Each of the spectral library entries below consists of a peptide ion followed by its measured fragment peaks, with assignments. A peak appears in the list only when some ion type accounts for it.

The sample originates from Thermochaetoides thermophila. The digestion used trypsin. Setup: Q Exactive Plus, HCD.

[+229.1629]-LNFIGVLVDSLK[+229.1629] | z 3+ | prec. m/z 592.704
120.08 13 immonium F
185.16 8 int VL-CO
213.16 6 int VL
215.10 5 int VD
230.17 10 tag ion
376.27 51 y1
457.30 7 b2
489.36 33 y2
576.39 34 y3
604.36 22 b3
673.41 8 y4-H2O
691.42 77 y4
717.45 15 b4
774.47 100 b5
790.49 36 y5
845.54 11 a6
873.54 88 b6
903.57 9 y6
986.62 29 b7
Conf.: 0.99

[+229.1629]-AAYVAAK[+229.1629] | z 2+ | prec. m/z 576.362
230.17 100 tag ion
273.21 17 a1
301.21 33 b1
372.24 34 b2
376.27 56 y1
447.31 37 y2
518.35 49 y3
535.31 44 b3
617.42 29 y4
634.37 37 b4
705.41 25 b5
776.45 17 b6
780.48 29 y5
851.52 33 y6
Conf.: 0.99